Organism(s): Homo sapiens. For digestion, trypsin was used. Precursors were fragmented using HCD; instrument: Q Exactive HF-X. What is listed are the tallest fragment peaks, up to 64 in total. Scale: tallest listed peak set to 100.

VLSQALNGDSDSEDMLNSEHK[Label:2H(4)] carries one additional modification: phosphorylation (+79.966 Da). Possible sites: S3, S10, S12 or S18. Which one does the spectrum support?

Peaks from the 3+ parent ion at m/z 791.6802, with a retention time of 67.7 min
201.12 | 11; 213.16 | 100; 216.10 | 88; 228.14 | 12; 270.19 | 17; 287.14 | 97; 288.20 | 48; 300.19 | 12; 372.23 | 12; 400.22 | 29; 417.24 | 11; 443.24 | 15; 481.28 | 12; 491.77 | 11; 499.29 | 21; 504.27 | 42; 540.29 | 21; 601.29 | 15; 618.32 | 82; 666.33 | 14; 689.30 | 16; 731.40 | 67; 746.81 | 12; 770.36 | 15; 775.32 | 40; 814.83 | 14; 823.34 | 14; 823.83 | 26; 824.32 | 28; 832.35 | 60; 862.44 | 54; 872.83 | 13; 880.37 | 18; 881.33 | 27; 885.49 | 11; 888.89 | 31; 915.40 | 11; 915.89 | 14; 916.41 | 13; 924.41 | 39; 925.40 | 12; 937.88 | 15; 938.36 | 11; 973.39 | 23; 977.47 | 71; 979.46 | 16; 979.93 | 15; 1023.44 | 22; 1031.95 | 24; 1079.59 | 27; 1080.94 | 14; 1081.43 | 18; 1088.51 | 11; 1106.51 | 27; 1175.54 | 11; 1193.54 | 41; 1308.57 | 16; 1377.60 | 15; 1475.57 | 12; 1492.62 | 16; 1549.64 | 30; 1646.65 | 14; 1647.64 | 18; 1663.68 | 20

The position is S10, as in VLSQALNGDS[Phospho]DSEDMLNSEHK[Label:2H(4)]. For y10 at 1193.54 and y11 at 1308.57, S10 gives a match and placement on S12 gives none. Compatible with b5 at 499.29, y15²⁺ at 881.33 and y17²⁺ at 973.39: S10. Not compatible: S3. Judged by y5 at 618.32, y6 at 731.40 and y8 at 977.47, the fit is to S10 and not to S18.

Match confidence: 0.98
Annotation:
mz,ion
288.20,y2
417.24,y3
504.27,y4
618.32,y5
731.40,y6
862.44,y7
977.47,y8
1106.51,y9
1193.54,y10
1308.57,y11
1475.57,y12
881.33,y15²⁺
937.88,y16²⁺
973.39,y17²⁺
1080.94,y19²⁺
213.16,b2
300.19,b3
499.29,b5
270.19,y2-H2O
601.29,y5-NH3
1175.54,y10-H2O
1377.60,y12-H3PO4
689.30,y12-H3PO4²⁺
1492.62,y13-H3PO4
746.81,y13-H3PO4²⁺
1549.64,y14-H3PO4
775.32,y14-H3PO4²⁺
1663.68,y15-H3PO4
832.35,y15-H3PO4²⁺
872.83,y15-NH3²⁺
888.89,y16-H3PO4²⁺
924.41,y17-H3PO4²⁺
1031.95,y19-H3PO4²⁺
481.28,b5-H2O
201.12,internal-LS
216.10,internal-SQ
228.14,internal-LN
287.14,internal-SQA
400.22,internal-LSQA